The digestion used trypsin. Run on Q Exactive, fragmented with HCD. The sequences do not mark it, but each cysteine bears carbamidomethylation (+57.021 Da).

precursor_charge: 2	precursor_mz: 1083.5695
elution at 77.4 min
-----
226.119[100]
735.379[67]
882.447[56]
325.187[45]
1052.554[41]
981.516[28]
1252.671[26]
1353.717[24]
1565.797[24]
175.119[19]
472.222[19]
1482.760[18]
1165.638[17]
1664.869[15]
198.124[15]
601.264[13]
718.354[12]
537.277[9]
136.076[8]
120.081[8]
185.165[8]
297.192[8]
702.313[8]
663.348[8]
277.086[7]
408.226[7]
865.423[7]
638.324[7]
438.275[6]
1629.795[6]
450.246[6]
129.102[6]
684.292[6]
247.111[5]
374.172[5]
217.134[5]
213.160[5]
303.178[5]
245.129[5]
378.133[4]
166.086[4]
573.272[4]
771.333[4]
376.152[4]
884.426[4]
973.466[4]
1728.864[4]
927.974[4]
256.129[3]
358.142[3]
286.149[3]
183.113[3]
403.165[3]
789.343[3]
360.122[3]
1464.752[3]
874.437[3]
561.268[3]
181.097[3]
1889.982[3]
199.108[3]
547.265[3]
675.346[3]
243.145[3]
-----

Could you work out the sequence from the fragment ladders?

The precursor sits at m/z 1083.5695 with charge 2+, so the neutral mass is 2165.124 Da.

y series, reading in from the C-terminus, initial value water plus a proton (19.018):
y1 175.119: +156.101 = R
y2 303.178: +128.059 = Q
y3 450.246: +147.068 = F
y4 537.277: +87.031 = S
y5 638.324: +101.047 = T
y6 735.379: +97.055 = P
y7 882.447: +147.068 = F
y8 981.516: +99.069 = V
y9 1052.554: +71.038 = A
y10 1165.638: +113.084 = L/I
y11 1252.671: +87.033 = S
y12 1353.717: +101.046 = T
y13 1482.760: +129.043 = E
y14 1629.795: +147.035 = M(+15.99)
y15 1728.864: +99.069 = V
Remaining mass between the last y ion and MH+: 437.27 = a gap of unknown composition

b series, N-terminal residue first, counted from a proton (1.007):
b2 213.160: +212.153 = tentatively L/I + V, order unknown
b4 438.275: +225.115 = tentatively P + Q, order unknown

Partial sequence: [212.153 Da][225.115 Da]VM[+15.9949]ETSLAVFPTSFQR. Mass does not tell L from I, so L stands for either.

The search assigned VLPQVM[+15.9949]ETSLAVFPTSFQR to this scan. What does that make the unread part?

VL weighs 212.152, for the gap of 212.153.
PQ weighs 225.111, for the gap of 225.115.
The whole peptide comes to 2165.119 Da, against 2165.124 measured.

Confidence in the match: 0.99
Assignments: 120.081 Imm-F, 175.119 y1, 181.097 PT-H2O internal, 185.165 a2, 198.124 PQ-CO internal, 199.108 PT internal, 213.160 b2, 217.134 FP-CO internal, 226.119 PQ internal, 245.129 FP internal, 247.111 VM[+15.9949] internal, 277.086 M[+15.9949]E internal, 286.149 y2-NH3, 303.178 y2, 325.187 PQV internal, 358.142 VM[+15.9949]E-H2O internal, 360.122 M[+15.9949]ET-H2O internal, 376.152 VM[+15.9949]E internal, 378.133 M[+15.9949]ET internal, 438.275 b4, 450.246 y3, 472.222 PQVM[+15.9949] internal, 537.277 y4, 561.268 PTSFQ internal, 601.264 PQVM[+15.9949]E internal, 638.324 y5, 702.313 PQVM[+15.9949]ET internal, 718.354 y6-NH3, 735.379 y6, 865.423 y7-NH3, 882.447 y7, 981.516 y8, 1052.554 y9, 1165.638 y10, 1252.671 y11, 1353.717 y12, 1464.752 y13-H2O, 1482.760 y13, 1565.797 y14-CH4SO, 1629.795 y14, 1664.869 y15-CH4SO, 1728.864 y15, 1889.982 y17-CH4SO